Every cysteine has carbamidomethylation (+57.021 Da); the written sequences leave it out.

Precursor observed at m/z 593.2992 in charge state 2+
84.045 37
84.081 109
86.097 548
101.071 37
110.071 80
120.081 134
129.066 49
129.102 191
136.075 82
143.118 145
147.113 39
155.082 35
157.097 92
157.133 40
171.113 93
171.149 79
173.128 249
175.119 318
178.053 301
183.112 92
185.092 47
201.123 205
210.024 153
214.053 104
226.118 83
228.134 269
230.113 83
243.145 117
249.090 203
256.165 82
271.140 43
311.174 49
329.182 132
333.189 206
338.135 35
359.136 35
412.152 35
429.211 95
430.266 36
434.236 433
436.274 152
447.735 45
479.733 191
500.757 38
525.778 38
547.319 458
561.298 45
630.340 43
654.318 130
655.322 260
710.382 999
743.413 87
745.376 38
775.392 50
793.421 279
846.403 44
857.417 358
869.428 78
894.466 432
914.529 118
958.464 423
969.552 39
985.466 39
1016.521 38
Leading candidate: AGVTM[Oxidation]YLTGTR
Reliability: high, 99%
Alternative assignments: -
Modifications: oxidation on M5
Elemental formula: C50H84N14O17S
Mass error: -1.8 ppm
Share of listed intensity explained: 68%
Backbone bonds with an ion: 8 of 10
Source protein: Bifunctional purine biosynthesis protein PurH (purH, A0A9R0NRI4)
Residues: 508-518
Organism: Amycolatopsis mediterranei
Precursor neutral mass: 1184.584 Da
Order not fixed by the main ion series: A1-G2, G9-T10
Labelled peaks:
immonium L/I	86.097
a(2)	101.071
b(2)	129.066
int GV-28	129.102
immonium Y	136.075
int GV	157.097
int VT-28	173.128
y(1)	175.119
int VT-18	183.112
int VT	201.123
b(3)	228.134
int TM[Oxidation]	249.090
b(4)-18	311.174
b(4)	329.182
y(3)	333.189
int TM[Oxidation]Y	412.152
y(7)^2	429.211
y(4)	434.236
y(8)-64^2	447.735
y(8)^2	479.733
y(5)	547.319
parent-64^2	561.298
y(6)	710.382
y(7)-64	793.421
y(7)	857.417
y(8)-64	894.466
y(8)	958.464

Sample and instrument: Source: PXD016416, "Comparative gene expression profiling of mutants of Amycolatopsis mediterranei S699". The sample was obtained from Amycolatopsis mediterranei S699. Conditions of this sample: material: cells. Enzyme: trypsin. Acquired on Q Exactive.